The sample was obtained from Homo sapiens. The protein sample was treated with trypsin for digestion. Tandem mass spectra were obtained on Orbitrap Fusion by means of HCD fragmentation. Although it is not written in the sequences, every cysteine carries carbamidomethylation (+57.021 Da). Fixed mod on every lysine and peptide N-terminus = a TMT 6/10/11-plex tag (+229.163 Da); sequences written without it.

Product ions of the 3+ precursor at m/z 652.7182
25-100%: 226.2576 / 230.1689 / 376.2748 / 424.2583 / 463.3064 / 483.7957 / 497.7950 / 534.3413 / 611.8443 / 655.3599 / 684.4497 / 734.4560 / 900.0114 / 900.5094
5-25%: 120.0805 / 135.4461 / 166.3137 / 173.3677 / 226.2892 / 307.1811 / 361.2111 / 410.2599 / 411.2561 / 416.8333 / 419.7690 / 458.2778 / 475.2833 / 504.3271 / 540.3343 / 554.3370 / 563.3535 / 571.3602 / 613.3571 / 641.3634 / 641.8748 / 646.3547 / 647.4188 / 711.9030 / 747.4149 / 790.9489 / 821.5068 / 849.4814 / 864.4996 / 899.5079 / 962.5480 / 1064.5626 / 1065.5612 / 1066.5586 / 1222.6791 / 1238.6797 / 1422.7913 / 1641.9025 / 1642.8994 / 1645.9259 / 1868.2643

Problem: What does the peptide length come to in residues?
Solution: Number of residues: 11.

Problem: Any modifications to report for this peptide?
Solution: The answer is no.

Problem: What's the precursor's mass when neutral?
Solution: The neutral mass is 1955.133 Da, from (m/z − 1.00728) × 3.

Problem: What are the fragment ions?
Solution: immonium F at 120.0805 | intact tag at 230.1689 | b1 at 361.2111 | y1 at 376.2748 | b3 2+ at 424.2583 | y2 at 463.3064 | b4 2+ at 497.7950 | y3 at 534.3413 | b5 2+ at 554.3370 | b6 2+ at 611.8443 | b7-H2O 2+ at 646.3547 | y4 at 647.4188 | b7 2+ at 655.3599 | b8 2+ at 711.9030 | y5 at 734.4560 | b9 2+ at 747.4149 | b10 2+ at 790.9489 | y6 at 849.4814 | y7 at 962.5480 | b6 at 1222.6791 | y9 at 1238.6797 | b8 at 1422.7913

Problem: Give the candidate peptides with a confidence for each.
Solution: MKEFLDSLASK
How sure: very high, 99%
Competing matches: none close

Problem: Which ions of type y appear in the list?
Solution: y1, y2, y3, y4, y5, y6, y7 and y9.